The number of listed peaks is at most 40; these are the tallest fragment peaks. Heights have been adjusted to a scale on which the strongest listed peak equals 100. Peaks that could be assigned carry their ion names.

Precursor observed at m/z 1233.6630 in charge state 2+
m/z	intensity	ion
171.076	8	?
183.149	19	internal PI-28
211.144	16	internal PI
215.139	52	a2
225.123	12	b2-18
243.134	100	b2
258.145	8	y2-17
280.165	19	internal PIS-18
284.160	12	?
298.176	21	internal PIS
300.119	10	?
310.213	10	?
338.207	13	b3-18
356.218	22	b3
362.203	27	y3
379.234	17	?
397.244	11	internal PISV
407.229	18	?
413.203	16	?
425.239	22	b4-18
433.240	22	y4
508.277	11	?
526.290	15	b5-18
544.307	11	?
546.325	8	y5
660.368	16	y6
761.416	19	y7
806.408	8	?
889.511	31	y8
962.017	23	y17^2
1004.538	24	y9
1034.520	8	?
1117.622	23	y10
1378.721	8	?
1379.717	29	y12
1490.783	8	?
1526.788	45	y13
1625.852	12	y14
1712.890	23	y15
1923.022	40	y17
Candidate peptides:
1) ELISTPISVFFN[Deamidated]IDKTNIASQK (high, 98%)
Modified residues: deamidation on N12
Elemental formula: C112H180N26O36
Mass error: +2.5 ppm
Matched intensity: 82%

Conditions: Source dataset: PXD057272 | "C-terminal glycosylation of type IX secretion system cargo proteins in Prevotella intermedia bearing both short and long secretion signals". Organism of origin: Prevotella intermedia ATCC 25611 = DSM 20706. The protease used was trypsin. Instrument = Orbitrap Fusion Lumos.